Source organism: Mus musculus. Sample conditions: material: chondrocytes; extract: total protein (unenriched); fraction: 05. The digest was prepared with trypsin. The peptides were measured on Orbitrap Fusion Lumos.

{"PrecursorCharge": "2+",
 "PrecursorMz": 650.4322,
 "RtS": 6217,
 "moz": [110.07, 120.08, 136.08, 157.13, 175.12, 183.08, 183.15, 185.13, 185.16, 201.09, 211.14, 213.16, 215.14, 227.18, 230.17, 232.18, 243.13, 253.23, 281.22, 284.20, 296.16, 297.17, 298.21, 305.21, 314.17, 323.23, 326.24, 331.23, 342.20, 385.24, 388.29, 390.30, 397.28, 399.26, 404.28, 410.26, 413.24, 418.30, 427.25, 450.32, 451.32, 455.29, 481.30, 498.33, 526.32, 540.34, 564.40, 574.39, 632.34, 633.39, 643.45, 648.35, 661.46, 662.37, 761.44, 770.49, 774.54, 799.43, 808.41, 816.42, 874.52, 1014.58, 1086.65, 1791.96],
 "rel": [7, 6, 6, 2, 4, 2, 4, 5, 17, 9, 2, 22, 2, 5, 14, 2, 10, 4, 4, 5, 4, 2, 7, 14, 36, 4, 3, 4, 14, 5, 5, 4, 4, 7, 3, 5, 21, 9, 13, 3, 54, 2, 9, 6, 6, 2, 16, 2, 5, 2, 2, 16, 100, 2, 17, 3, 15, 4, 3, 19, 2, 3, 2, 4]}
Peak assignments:
| m/z | ion |
|---|---|
| 451.32 | y1 +K(+304.21) |
| 564.40 | y2 +L |
| 661.46 | y3 +P |
| 774.54 | y4 +L |
| 213.16 | b2 +VL |
| 342.20 | b3 +E |
| 413.24 | b4 +A |
| 526.32 | b5 +L |
| 643.45 | y3-H2O |
| 185.16 | a2 |
| 385.24 | a4 |
| 498.33 | a5 |
| 157.13 | internal AL-CO |
| 183.08 | internal EA-H2O |
| 183.15 | internal LP-CO |
| 185.13 | internal AL |
| 201.09 | internal EA |
| 211.14 | internal LP |
| 215.14 | internal LE-CO |
| 227.18 | internal LL |
| 243.13 | internal LE |
| 296.16 | internal LEA-H2O |
| 298.21 | internal ALL |
| 314.17 | internal LEA |
| 427.25 | internal LEAL |
| 305.21 | cleaved tag |
Best candidate: VLEALLPLK(+304.21)
Confidence: 0.99
Share of listed intensity explained: 66%
Backbone bonds with an ion: 7 of 8
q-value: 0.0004
Source protein: Fatty acid synthase (Fasn, P19096)
Protein positions: 2376-2384
Precursor neutral mass: 1298.850 Da
Residues whose order the peaks leave open: V1-L2